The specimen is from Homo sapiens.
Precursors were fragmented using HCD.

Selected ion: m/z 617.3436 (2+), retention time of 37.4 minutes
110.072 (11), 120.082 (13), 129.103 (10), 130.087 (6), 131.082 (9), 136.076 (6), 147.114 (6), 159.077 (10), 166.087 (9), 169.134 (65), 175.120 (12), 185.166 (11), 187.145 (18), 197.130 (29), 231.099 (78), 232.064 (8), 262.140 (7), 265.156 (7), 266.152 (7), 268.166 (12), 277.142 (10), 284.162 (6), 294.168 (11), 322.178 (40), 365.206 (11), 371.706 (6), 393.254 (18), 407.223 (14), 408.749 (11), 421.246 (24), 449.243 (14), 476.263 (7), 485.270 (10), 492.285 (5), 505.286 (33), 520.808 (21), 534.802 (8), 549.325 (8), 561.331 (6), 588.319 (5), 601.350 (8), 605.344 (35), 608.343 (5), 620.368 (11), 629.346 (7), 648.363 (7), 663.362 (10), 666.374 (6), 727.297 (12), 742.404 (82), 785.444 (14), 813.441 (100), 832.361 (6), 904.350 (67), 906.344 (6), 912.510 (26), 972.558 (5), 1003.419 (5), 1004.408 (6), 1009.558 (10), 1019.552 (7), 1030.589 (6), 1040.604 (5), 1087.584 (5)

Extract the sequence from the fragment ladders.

The precursor's neutral mass is 1232.673 Da, given m/z 617.3436 and charge 2+.

The y ladder begins at 19.018 (water plus a proton) and is read from the C-terminus:
y1 166.087: +147.069 = F
y2 265.156: +99.069 = V
y4 449.243: +184.087 = tentatively P + S, order unknown
y5 605.344: +156.101 = R
y6 742.404: +137.060 = H
y7 813.441: +71.037 = A
y8 912.510: +99.069 = V
y9 1009.558: +97.048 = P
From the end of the y ladder to the whole peptide (MH+): 224.12 = a gap (residues unknown)

b series, N-terminal residue first, counted from a proton (1.007):
b(n) 322.178: +321.171 = a gap (residues unknown)
b(n) 421.246: +99.068 = V
b(n) 492.285: +71.039 = A
b(n) 629.346: +137.061 = H
b(n) 785.444: +156.098 = R

What the steps support is [gap 224.12]PVAHR[gap 184.087]VF; they leave the rest open.

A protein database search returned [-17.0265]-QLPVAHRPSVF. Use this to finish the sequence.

224.12 Da is [-17.0265]-QL, whose residues add up to 224.116.
184.087 Da is PS, whose residues add up to 184.085.
The peptide's calculated mass is 1232.667 Da.

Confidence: near certain
Peaks accounted for:
813.44 → y7
742.40 → y6
322.18 → b3
605.34 → y5
505.29 → y9++
197.13 → a2
912.51 → y8
421.25 → b4
393.25 → a4
785.44 → b7
407.22 → y7++
449.24 → y4
120.08 → imm. F
268.17 → int PVA
110.07 → imm. H
365.21 → int AHR
294.17 → y5-H2O++
1009.56 → y9
485.27 → b9++
166.09 → y1
601.35 → a6
534.80 → b10++
476.26 → b9-H2O++
266.15 → int PSV-H2O
629.35 → b6
265.16 → y2
284.16 → int PSV
561.33 → int PVAHR
371.71 → y6++
588.32 → y5-NH3
492.29 → b5
608.34 → prec-H2O++